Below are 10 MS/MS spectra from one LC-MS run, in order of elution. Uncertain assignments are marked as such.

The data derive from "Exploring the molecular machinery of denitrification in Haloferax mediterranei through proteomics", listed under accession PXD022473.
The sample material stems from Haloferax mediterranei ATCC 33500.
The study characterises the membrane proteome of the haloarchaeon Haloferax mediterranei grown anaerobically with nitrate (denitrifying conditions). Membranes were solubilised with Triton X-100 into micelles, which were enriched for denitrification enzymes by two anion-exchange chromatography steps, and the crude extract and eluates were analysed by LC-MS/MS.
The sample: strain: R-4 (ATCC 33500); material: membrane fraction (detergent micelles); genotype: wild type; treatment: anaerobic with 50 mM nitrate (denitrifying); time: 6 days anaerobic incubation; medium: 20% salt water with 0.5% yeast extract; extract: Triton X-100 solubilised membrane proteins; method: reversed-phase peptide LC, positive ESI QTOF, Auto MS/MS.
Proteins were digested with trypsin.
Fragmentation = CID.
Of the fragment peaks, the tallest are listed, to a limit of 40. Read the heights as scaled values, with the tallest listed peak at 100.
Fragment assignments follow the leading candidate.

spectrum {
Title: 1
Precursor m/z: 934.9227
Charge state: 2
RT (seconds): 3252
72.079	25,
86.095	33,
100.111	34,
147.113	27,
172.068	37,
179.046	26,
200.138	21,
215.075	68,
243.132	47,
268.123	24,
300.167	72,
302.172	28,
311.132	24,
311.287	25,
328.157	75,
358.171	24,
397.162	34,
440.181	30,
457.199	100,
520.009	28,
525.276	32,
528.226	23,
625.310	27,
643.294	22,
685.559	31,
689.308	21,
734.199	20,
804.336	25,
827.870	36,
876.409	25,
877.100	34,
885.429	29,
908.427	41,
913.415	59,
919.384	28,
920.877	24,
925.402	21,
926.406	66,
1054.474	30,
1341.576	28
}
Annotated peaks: 147.113 (y1); 625.310 (y5); 1054.474 (y8); 1341.576 (y11); 827.870 (y14 2+); 215.075 (b2); 328.157 (b3); 457.199 (b4); 528.226 (b5); 311.132 (b3-NH3); 300.167 (a3); 926.406 (precursor-NH3 2+); 243.132 (LE internal); 86.095 (L/I immonium)
Best hit: [Carbamyl]-GNLEAGETYEHTFETK (unlikely, 35%)

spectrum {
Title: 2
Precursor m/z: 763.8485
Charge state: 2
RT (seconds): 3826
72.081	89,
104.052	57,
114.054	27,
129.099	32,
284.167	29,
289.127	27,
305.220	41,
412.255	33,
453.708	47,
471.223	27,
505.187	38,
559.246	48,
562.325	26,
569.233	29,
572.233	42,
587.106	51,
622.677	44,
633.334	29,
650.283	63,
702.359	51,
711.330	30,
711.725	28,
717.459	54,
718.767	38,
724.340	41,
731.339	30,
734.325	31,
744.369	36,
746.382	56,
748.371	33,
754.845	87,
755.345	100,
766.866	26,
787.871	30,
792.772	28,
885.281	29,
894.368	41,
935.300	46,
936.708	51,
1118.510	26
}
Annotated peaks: nothing assigned
Best hit: unassigned

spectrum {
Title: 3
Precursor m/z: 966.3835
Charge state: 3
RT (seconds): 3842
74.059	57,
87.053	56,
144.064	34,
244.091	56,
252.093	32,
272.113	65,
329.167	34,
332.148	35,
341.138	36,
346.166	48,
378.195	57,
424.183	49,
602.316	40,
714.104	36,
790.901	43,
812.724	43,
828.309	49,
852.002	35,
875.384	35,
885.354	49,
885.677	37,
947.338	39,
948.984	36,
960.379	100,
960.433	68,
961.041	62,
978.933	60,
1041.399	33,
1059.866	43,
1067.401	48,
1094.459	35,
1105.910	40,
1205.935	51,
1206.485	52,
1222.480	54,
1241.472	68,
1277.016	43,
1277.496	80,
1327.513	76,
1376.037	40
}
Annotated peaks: 74.059 (y1 2+); 378.195 (y4); 1222.480 (y12); 1041.399 (y19 2+); 1105.910 (y20 2+); 1241.472 (y23 2+); 1327.513 (y25 2+); 244.091 (b3); 87.053 (a2); 960.379 (precursor-H2O 3+)
Best hit: GGETAAEAELEGEYETEAEEAGEESGSK plus a calcium ion in place of two protons (+37.947 Da), site not determined (unlikely, 30%)

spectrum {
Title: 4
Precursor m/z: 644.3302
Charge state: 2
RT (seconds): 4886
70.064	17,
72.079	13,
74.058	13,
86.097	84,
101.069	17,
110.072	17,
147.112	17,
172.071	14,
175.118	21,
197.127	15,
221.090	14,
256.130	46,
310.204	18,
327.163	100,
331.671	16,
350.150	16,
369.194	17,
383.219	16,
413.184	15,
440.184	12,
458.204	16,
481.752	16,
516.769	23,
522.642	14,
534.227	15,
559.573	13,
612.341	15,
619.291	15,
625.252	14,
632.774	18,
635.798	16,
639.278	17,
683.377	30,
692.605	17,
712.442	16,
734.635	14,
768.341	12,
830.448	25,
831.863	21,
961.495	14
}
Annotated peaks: 147.112 (y1); 612.341 (y6); 683.377 (y7); 830.448 (y8); 961.495 (y9); 516.769 (y10 2+); 256.130 (b2); 327.163 (b3); 458.204 (b4); 350.150 (AMF internal); 72.079 (V immonium); 86.097 (L/I immonium); 110.072 (H immonium)
Best hit: [Formyl]-NLAMFAAAVHSK (probable, 90%)

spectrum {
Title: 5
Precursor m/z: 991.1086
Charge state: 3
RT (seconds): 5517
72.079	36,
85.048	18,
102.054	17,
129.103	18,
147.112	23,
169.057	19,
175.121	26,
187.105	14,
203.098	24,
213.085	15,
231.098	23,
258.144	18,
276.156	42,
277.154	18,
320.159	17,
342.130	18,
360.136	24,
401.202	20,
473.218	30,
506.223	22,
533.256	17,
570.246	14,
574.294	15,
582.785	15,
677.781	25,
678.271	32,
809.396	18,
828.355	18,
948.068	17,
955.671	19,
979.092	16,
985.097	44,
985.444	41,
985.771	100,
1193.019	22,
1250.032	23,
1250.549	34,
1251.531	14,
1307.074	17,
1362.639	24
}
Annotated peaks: 147.112 (y1); 276.156 (y2); 533.256 (y4); 582.785 (y9 2+); 809.396 (y13 2+); 1250.032 (y21 2+); 231.098 (b2); 360.136 (b3); 473.218 (b4); 129.103 (y1-H2O); 258.144 (y2-H2O); 213.085 (b2-H2O); 342.130 (b3-H2O); 570.246 (b5-H2O); 102.054 (a1); 985.097 (precursor-H2O 3+); 985.444 (precursor-NH3 3+); 72.079 (V immonium); 985.771 (precursor-NH3 3+ M+1)
Best hit: ETEIDAEVNVTDPDQLQQFLDQEEK, carrying a calcium ion in place of two protons (+37.947 Da) at an undetermined site (possible, 40%)

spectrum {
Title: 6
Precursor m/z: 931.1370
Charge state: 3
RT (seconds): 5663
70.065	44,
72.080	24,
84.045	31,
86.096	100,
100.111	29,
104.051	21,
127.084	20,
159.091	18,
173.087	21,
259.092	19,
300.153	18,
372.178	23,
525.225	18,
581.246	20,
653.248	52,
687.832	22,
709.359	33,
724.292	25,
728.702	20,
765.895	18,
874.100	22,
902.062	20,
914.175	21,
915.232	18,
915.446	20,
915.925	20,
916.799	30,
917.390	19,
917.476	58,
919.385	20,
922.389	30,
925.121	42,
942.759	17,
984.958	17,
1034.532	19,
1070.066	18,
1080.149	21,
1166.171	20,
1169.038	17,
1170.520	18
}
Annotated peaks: nothing assigned
Best hit: unknown

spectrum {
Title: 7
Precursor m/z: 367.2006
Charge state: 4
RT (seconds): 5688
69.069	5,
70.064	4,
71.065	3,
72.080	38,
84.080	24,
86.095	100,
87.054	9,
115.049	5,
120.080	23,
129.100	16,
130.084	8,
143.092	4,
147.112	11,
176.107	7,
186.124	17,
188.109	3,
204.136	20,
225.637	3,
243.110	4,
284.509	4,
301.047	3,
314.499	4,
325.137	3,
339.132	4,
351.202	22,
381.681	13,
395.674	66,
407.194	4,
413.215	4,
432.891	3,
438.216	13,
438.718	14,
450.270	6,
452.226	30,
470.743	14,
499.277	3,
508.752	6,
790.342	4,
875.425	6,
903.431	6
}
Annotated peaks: 147.112 (y1); 204.136 (y2); 351.202 (y3); 176.107 (y3 2+); 450.270 (y4); 225.637 (y4 2+); 470.743 (y8 2+); 413.215 (b5); 790.342 (b8); 903.431 (b9); 130.084 (y1-NH3); 186.124 (y2-H2O); 875.425 (a9); 115.049 (GG internal); 243.110 (GNA internal); 70.064 (P immonium); 72.080 (V immonium); 84.080 (K-NH3 immonium); 86.095 (L/I immonium); 87.054 (N immonium); 120.080 (F immonium)
Best hit: LGGNALPELIVFGK plus a calcium ion in place of two protons (+37.947 Da), site not determined (probable, 90%)

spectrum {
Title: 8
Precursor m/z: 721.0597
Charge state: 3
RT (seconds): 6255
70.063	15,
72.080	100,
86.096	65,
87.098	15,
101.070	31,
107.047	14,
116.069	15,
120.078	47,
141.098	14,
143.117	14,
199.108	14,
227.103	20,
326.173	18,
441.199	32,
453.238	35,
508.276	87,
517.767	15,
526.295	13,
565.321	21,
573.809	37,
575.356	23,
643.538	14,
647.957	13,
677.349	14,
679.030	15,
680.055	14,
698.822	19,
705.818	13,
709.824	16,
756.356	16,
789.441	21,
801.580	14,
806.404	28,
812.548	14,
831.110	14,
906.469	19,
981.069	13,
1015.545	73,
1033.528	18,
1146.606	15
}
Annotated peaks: 575.356 (y5); 789.441 (y7); 1015.545 (y9); 508.276 (y9 2+); 677.349 (b6); 806.404 (b7); 453.238 (b8 2+); 1033.528 (b9); 1146.606 (b10); 573.809 (b10 2+); 199.108 (PE-CO internal); 227.103 (PE internal); 326.173 (PEV internal); 441.199 (PEVD internal); 70.063 (P immonium); 72.080 (V immonium); 86.096 (L/I immonium); 101.070 (Q immonium); 120.078 (F immonium); 87.098 (L/I immonium M+1)
Best hit: [Carbamyl]-TGKLSFEVQLPEVDPAFIK (unlikely, 15%); else TGK[Carbamyl]LSFEVQLPEVDPAFIK (unlikely, 10%)
The site of the modification is ambiguous.

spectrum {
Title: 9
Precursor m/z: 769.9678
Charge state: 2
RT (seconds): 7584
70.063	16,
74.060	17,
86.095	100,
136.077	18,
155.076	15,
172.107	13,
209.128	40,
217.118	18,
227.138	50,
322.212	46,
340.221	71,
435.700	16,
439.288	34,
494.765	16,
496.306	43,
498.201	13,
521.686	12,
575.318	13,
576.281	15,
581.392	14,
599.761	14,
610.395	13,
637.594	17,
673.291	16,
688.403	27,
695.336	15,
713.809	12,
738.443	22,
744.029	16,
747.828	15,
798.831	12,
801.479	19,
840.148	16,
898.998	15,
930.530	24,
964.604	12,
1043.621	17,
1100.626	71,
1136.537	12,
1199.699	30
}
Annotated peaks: 575.318 (y5); 688.403 (y6); 801.479 (y7); 930.530 (y8); 1043.621 (y9); 1100.626 (y10); 1199.699 (y11); 227.138 (b2); 340.221 (b3); 439.288 (b4); 496.306 (b5); 738.443 (b7); 964.604 (b9); 209.128 (b2-H2O); 322.212 (b3-H2O); 74.060 (T immonium); 86.095 (L/I immonium)
Best hit: [Delta:H(2)C(2)]-ISLVGIEILTVEAR (probable, 90%)

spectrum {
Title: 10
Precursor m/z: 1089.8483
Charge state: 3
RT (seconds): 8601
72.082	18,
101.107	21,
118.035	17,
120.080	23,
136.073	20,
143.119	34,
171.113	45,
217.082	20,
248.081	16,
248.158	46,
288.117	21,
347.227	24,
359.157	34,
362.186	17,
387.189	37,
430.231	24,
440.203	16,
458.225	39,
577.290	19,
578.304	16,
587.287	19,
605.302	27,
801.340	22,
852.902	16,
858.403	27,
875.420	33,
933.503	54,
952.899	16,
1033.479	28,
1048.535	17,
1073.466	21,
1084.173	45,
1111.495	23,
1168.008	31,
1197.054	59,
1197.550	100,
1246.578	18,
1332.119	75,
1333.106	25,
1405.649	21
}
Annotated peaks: 248.158 (y2); 347.227 (y3); 933.503 (y8); 1048.535 (y9); 1197.054 (y21 2+); 1246.578 (y22 2+); 1332.119 (y24 2+); 1405.649 (y25 2+); 171.113 (b2); 387.189 (b4); 458.225 (b5); 605.302 (b6); 875.420 (b9); 587.287 (b6-H2O); 858.403 (b9-NH3); 143.119 (a2); 430.231 (a5); 1084.173 (precursor-NH3 3+); 217.082 (TD internal); 288.117 (TDA internal); 72.082 (V immonium); 101.107 (K immonium); 120.080 (F immonium); 1197.550 (y21 2+ M+1)
Best hit: AVTDAFGNVPSEFLDVGFALMDPVENFVTK with a calcium ion in place of two protons (+37.947 Da); the site is not settled (possible, 40%)